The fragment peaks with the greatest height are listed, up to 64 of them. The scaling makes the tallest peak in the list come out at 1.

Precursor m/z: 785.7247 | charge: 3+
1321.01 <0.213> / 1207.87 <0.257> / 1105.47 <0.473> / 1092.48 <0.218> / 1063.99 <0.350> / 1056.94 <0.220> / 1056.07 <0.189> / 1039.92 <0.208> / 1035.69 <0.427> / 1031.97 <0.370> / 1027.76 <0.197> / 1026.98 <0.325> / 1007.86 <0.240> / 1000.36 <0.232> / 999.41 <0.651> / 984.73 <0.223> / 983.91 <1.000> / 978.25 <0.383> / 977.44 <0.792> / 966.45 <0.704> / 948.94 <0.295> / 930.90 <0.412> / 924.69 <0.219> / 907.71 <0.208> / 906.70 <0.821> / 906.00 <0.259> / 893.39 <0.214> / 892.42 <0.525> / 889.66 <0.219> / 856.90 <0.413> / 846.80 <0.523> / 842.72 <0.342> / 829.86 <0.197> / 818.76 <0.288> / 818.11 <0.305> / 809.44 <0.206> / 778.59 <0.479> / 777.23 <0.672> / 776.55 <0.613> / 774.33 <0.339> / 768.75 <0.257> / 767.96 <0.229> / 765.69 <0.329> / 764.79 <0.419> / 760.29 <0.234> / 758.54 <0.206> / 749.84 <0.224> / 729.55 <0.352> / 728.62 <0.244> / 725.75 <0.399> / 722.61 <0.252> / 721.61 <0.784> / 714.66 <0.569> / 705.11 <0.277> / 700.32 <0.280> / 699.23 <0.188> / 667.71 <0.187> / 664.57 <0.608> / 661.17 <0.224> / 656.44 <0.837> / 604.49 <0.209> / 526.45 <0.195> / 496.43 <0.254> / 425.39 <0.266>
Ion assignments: [(425.39, "y3"), (496.43, "y4"), (526.45, "b5"), (604.49, "b11^2"), (661.17, "b12^2"), (664.57, "y6"), (721.61, "y7"), (722.61, "y7 13C"), (725.75, "b13^2"), (778.59, "y8"), (818.11, "b15^2"), (846.80, "b16^2"), (889.66, "y9-NH3"), (906.70, "y9"), (907.71, "y9 13C"), (930.90, "b18^2"), (966.45, "b19^2"), (1007.86, "y19^2"), (1031.97, "b20^2"), (1035.69, "y10"), (1105.47, "b21^2"), (1207.87, "b11"), (1321.01, "b12")]
First choice: EDPALKPVLDEIEQGGPAAMM[+15.9949]K
Certainty: 0.50
Runners-up: EDPALKPVLDEIEQGGPAAM[+15.9949]MK (0.50)
Positional isomers that this scan does not fully resolve.
Measured neutral mass: 2354.152 Da

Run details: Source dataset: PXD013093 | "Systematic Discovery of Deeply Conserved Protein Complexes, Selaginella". Species sampled: Selaginella moellendorffii. Sample conditions: run type: fraction series; material: green tissue; extract: native protein extract, size exclusion chromatography; fraction: SEC fraction 20. Digestion was done with trypsin. MS instrument: Orbitrap Fusion Lumos. Fragments were measured at unit resolution, so match them within 0.5 m/z.